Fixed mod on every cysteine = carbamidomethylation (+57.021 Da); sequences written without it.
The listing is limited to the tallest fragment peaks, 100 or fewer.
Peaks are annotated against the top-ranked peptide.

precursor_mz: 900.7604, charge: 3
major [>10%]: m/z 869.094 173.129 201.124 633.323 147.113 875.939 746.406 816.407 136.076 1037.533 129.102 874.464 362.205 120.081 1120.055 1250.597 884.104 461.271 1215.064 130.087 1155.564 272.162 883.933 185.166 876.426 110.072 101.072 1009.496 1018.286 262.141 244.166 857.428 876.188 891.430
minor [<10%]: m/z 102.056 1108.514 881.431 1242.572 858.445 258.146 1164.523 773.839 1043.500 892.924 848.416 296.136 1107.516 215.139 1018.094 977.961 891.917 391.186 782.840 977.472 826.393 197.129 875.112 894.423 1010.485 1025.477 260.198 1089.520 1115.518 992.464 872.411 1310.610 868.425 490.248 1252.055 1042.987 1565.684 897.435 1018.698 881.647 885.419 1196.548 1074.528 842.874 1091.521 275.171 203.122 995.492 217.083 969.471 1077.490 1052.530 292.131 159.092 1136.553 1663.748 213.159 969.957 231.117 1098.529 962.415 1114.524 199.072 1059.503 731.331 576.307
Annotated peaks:
y1: 147.11
y2: 275.17
y3: 362.21
y4: 461.27
y5: 576.31
y6: 633.32
y7: 746.41
y8: 874.46
y9: 1037.53
y17^2+: 977.47
y18^2+: 1042.99
y19^2+: 1107.52
y20^2+: 1164.52
y21^2+: 1215.06
y22^2+: 1250.60
b2: 201.12
b3: 272.16
b9: 1089.52
b14^2+: 782.84
b15: 1663.75
y1-H2O: 129.10
y1-NH3: 130.09
y2-NH3: 258.15
y8-NH3: 857.43
b14-H2O^2+: 773.84
b18-H2O^2+: 1025.48
a2: 173.13
a3: 244.17
internal SE-H2O: 199.07
internal SE: 217.08
internal YQ: 292.13
imm Q: 101.07
imm E: 102.06
imm Y: 136.08
imm W: 159.09
Best candidate: SLATNEMWRSGDSEVYQLGDVSQK - 99%
Mods: none | Bonds covered: 17 of 23 | Source protein: Single-stranded DNA-binding protein, mitochondrial (SSBP1, Q04837) | Position in protein: 58-81 | Observed mass: 2699.259 Da

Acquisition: Sample from Homo sapiens. The sample: method: Q Exactive, LC-MS/MS. Spectra were acquired by HCD fragmentation.